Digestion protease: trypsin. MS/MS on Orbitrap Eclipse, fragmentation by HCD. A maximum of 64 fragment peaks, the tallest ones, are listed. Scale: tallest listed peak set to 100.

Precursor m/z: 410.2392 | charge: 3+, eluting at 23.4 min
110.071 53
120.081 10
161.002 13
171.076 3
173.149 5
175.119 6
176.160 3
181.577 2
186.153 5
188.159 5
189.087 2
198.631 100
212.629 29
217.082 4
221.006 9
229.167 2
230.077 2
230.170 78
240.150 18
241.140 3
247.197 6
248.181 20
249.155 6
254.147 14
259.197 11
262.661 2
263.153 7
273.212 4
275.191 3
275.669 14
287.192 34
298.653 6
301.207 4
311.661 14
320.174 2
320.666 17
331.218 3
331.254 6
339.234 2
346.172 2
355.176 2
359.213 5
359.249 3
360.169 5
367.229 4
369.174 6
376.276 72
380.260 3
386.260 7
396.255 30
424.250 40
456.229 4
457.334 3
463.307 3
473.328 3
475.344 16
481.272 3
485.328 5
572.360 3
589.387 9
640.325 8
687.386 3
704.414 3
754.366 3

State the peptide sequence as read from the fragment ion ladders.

For the precursor at m/z 410.2392 in charge state 3+, the neutral mass is 1227.696 Da.

y-ion series, C-terminus onward, starting at 19.018 (water plus a proton):
y1 376.276: +357.258 = K(+229.16)
y2 475.344: +99.068 = V
y3 589.387: +114.043 = N
y4 704.414: +115.027 = D
Going from the last y ion to the whole peptide (MH+): 524.29 = unidentified residues

From the N-terminus, the b series, with one proton (1.007) as its origin:
b1 287.192: +286.185 = G with the terminal +229.16
b2 424.250: +137.058 = H
b4 640.325: +216.075 = a gap that fits D + T, or E + S (order open)
b5 754.366: +114.041 = N
Last b ion to MH+ minus water: 456.33 = a gap that fits K(+229.16) + V (order open)

The complement of y 704.414 lies 101.05 from b 424.250: T

The peptide that matches is (+229.16)-GHTDNVK(+229.16), with a calculated mass of 1227.698 Da.

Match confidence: confident, 99%
Assigned peaks:
ion	m/z
immonium H	110.071
int. TD-CO	189.087
b2^2	212.629
int. TD	217.082
int. DN	230.077
intact tag	230.170
b3-H2O^2	254.147
a1	259.197
b3^2	263.153
b1	287.192
b4-H2O^2	311.661
b4^2	320.666
y1-NH3	359.249
b5-NH3^2	369.174
y1	376.276
a2	396.255
b2	424.250
y2-H2O	457.334
y2	475.344
y3-NH3	572.360
y3	589.387
b4	640.325
y4-NH3	687.386
y4	704.414
b5	754.366